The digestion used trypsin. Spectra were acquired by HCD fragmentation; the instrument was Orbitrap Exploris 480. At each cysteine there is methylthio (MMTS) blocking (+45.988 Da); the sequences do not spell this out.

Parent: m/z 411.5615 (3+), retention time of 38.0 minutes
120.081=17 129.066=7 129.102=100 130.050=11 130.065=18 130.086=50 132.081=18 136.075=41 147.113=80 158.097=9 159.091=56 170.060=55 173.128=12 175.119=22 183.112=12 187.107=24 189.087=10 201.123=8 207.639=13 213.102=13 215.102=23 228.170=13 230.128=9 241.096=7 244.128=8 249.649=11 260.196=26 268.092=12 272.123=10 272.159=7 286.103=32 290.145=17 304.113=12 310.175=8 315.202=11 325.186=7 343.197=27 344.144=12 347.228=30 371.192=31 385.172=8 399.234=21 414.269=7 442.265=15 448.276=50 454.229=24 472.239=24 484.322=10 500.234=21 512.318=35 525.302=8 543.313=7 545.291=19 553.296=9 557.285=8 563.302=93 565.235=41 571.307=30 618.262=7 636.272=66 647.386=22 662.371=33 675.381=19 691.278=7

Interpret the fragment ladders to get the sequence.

The 3+ precursor ion, m/z 411.5615, has neutral mass 1231.663 Da.

y-ion series, C-terminus onward, starting at 19.018 (water plus a proton):
y1 147.113: +128.095 = K
y2 260.196: +113.083 = L/I
y3 347.228: +87.032 = S
y4 448.276: +101.048 = T
y5 563.302: +115.026 = D
y6 662.371: +99.069 = V
The whole peptide (MH+) lies 570.30 above the last y ion, matching a gap that this step does not resolve

b ladder from the N-terminus, baseline proton = 1.007:
b2 228.170: +227.163 = possibly K + V
b3 343.197: +115.027 = D
b4 442.265: +99.068 = V
b5 571.307: +129.042 = E

What the steps support is [gap 227.163]DVEVDTSLK; they leave the rest open. L = Leu or Ile.

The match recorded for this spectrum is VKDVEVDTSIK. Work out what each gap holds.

VK accounts for the 227.163 gap (calc. 227.163).
The whole peptide comes to 1231.666 Da, against 1231.663 measured.

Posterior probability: 0.99
Annotated peaks:
129.102	y1-H2O
563.302	y5
147.113	y1
130.086	y1-NH3
448.276	y4
662.371	y6
286.103	internal DTS-H2O
347.228	y3
571.307	b5
343.197	b3
260.196	y2
472.239	internal KDVE
545.291	y5-H2O
442.265	b4
228.170	b2
344.144	internal DVE
304.113	internal DTS
315.202	a3
553.296	b5-H2O
543.313	a5
325.186	b3-H2O
414.269	a4